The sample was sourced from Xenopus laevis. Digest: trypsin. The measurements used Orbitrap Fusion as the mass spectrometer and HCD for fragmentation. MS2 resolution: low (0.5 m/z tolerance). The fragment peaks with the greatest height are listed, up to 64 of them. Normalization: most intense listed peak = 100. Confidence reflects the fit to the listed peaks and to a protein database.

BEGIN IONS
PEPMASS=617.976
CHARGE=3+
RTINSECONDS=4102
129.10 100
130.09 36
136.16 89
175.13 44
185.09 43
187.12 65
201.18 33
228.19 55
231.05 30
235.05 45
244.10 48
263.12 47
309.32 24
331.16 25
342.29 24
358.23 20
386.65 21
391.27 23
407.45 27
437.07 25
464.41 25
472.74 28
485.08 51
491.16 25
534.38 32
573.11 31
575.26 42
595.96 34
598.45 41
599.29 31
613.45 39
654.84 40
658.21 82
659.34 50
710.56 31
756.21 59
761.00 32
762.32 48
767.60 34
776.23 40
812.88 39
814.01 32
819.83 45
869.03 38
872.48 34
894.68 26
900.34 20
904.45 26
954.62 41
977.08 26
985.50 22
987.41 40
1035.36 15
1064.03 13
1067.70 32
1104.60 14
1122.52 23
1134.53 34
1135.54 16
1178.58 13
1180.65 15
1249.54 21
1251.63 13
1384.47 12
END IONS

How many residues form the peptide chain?
Number of residues: 15.

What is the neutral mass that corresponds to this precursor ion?
Taking the proton mass 1.00728 off the m/z and then multiplying by 3 gives 1850.906 Da.

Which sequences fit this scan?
{"VQFDIDFDTLPREEK": "99%"}

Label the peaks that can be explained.
| m/z | ion |
|---|---|
| 658.21 | y5 |
| 872.48 | y7 |
| 437.07 | y7(2+) |
| 987.41 | y8 |
| 1134.53 | y9 |
| 1249.54 | y10 |
| 812.88 | y13(2+) |
| 228.19 | b2 |
| 491.16 | b8(2+) |
| 129.10 | y1-18 |
| 358.23 | b3-17 |
| 1135.54 | y9 iso1 |

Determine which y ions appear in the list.
y5, y7, y8, y9, y10 and y13.

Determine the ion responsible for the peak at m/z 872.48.
The annotation at m/z 872.48 is y7, which stands for the last 7 residues (TLPREEK), charge 1+.

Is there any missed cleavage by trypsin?
1 found, after R12.

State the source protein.
E3 ubiquitin-protein ligase RNF213 isoform X1 (LOC108699444, A0A8J1LJB5), residues 2541 to 2555 (other genes whose proteins hold it: 1).